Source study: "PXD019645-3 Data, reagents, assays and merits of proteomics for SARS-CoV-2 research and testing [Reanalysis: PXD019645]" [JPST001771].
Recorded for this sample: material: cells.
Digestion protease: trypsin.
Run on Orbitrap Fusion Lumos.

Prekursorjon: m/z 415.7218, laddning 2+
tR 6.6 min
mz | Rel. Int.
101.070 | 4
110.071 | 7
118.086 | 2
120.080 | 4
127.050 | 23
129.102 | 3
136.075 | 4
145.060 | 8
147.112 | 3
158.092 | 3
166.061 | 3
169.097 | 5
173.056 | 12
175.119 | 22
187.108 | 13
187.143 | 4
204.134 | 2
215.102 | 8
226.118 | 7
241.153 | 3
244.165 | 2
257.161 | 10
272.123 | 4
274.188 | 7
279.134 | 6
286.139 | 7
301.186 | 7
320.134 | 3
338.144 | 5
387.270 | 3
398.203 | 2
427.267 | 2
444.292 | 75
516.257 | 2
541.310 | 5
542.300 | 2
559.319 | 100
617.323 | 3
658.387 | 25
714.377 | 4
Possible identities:
1. GDVDGLVR: 99%
Matched intensity: 74%
Bond coverage: 6 of 7
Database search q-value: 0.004
Precursor neutral mass: 829.429 Da
Order not fixed by the main ion series: G1-D2
Matched peaks:
  145.060 a2
  158.092 y1-NH3
  173.056 b2
  175.119 y1
  187.108 DV-CO internal
  215.102 DV internal
  257.161 y2-NH3
  272.123 b3
  274.188 y2
  286.139 DGL internal
  387.270 y3
  427.267 y4-NH3
  444.292 y4
  541.310 y5-H2O
  559.319 y5
  658.387 y6